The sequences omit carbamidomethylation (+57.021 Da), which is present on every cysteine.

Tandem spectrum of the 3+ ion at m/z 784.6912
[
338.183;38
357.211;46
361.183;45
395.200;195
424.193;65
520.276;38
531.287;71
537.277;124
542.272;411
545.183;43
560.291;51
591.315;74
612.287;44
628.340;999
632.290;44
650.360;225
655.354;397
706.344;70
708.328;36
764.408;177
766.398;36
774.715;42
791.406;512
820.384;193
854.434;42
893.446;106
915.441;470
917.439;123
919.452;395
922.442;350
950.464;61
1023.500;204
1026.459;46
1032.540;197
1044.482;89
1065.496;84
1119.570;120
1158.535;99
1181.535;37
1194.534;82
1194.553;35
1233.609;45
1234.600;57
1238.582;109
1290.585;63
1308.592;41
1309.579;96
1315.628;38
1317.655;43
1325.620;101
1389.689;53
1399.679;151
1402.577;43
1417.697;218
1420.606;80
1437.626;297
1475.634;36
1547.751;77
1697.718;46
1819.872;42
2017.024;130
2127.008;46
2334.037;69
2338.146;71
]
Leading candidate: SQHALLNEGDENEMEIFGYR
Probability correct: 99%
PTMs: none | Calculated monoisotopic mass: 2351.0488 Da | Matched intensity: 39% | Bond coverage: 14 of 19 | From protein: Probable cation-transporting ATPase 13A4 (Atp13a4, Q5XF90) | Precursor neutral mass: 2351.052 Da
Annotated peaks: y2 = 338.183, y3 = 395.200, b4 = 424.193, b5 = 537.277, y4 = 542.272, b6 = 650.360, y5 = 655.354, b7 = 764.408, y6-H2O = 766.398, b8 = 893.446, y7 = 915.441, b9 = 950.464, y8-H2O = 1026.459, y8 = 1044.482, b10 = 1065.496, y9 = 1158.535, b11 = 1194.534, b12-H2O = 1290.585, b12 = 1308.592, y11 = 1402.577, b13-NH3 = 1420.606, b13 = 1437.626, b15 = 1697.718

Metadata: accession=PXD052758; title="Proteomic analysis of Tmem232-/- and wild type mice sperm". Taxon: Mus musculus. Conditions of this sample: material: sperm from caudal epididymis; time: 8 weeks old; multiplexed genotypes: Tmem232 knockout and wild type. Proteins were cut into peptides with trypsin. The spectra were recorded on timsTOF Pro. Note that fragments of known charge are reported as if singly charged.